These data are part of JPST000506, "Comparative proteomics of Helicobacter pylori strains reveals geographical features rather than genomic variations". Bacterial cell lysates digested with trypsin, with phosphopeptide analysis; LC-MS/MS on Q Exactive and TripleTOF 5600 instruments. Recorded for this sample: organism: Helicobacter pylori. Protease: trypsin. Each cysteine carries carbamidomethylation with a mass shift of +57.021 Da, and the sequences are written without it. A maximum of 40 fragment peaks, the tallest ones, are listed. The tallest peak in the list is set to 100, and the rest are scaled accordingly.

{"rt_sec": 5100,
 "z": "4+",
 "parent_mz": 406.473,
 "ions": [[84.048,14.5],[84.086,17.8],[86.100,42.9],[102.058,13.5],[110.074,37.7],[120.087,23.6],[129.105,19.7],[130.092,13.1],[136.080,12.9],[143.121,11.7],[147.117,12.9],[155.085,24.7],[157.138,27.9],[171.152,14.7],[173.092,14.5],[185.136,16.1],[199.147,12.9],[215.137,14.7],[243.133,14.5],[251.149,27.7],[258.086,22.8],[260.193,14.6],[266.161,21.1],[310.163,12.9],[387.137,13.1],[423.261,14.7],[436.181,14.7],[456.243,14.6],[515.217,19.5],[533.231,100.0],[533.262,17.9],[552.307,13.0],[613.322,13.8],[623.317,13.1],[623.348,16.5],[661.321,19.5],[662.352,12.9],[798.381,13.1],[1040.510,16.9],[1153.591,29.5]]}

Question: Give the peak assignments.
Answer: y3 = 436.181; y4 = 533.231; y5 = 661.321; y6 = 798.381; y7++ = 456.243; y8 = 1040.510; y9 = 1153.591; y11++ = 662.352; y4-H2O = 515.217; a2 = 173.092

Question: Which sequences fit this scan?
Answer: EAVVALELHKPCEK, very strong

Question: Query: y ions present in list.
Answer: y3, y4, y5, y6, y7, y8, y9 and y11.